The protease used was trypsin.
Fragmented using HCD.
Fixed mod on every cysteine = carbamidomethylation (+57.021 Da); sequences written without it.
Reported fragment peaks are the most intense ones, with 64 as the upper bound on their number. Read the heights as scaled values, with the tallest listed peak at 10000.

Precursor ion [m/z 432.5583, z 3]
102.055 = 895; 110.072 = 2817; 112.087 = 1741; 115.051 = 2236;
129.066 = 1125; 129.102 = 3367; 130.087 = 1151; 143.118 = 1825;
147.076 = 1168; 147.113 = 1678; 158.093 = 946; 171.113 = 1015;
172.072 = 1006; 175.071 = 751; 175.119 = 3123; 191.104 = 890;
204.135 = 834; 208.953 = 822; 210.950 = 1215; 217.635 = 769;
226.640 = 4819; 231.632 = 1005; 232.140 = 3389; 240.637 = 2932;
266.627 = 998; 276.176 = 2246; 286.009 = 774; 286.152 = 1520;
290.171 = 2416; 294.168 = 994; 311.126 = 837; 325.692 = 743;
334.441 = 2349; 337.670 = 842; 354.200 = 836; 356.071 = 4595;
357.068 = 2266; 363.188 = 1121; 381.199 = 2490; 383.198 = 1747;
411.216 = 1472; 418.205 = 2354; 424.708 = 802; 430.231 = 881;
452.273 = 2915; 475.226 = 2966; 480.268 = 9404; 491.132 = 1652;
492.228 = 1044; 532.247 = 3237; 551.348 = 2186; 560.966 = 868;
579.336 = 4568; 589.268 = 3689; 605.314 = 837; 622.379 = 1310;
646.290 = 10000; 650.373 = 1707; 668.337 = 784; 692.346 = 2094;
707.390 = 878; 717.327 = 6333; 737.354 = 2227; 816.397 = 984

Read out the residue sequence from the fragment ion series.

Precursor at m/z 432.5583 and 3+, hence neutral mass 1294.653 Da.

From the C-terminus, the y series, with water plus one proton (19.018) as its origin:
y1 175.119: +156.101 = R
y2 232.140: +57.021 = G
y 418.205: +186.065 = perhaps W, or A + D, or E + G (order unknown)
y 475.226: +57.021 = G
y 532.247: +57.021 = G
y 589.268: +57.021 = G
y 646.290: +57.022 = G
y 717.327: +71.037 = A
y 816.397: +99.070 = V
Delta (MH+ - last y): 479.26 = a gap that this step does not resolve

Series: b; read from: N-terminus; start: a proton (1.007):
b2 294.168: +293.161 = perhaps H + R (order unknown)
b3 381.199: +87.031 = S
b4 480.268: +99.069 = V
b5 579.336: +99.068 = V
b6 650.373: +71.037 = A
b7 707.390: +57.017 = G

Partial sequence: <293.161>SVVAGGGG<186.065>GR.

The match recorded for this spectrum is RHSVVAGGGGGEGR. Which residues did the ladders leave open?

RH accounts for the 293.161 gap (calc. 293.160).
GE accounts for the 186.065 gap (calc. 186.064).
Its calculated mass is 1294.649 Da, and the precursor gives 1294.653.

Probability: 99%
Fragment ions:
ion	m/z
imm E	102.055
imm H	110.072
imm R-NH3	112.087
int(GG)	115.051
int(AG)	129.066
int(VA-CO)	143.118
y1-NH3	158.093
int(VA)	171.113
int(GGG)	172.072
y1	175.119
b3^2	191.104
b4-H2O^2	231.632
y2	232.140
b4^2	240.637
y6^2	266.627
b5^2	290.171
b2	294.168
b6^2	325.692
b7^2	354.200
b3-H2O	363.188
b3	381.199
y4	418.205
a4	452.273
y5	475.226
b4	480.268
y6	532.247
b5	579.336
y7	589.268
a6	622.379
y8	646.290
b6	650.373
b7	707.390
y9	717.327
y10	816.397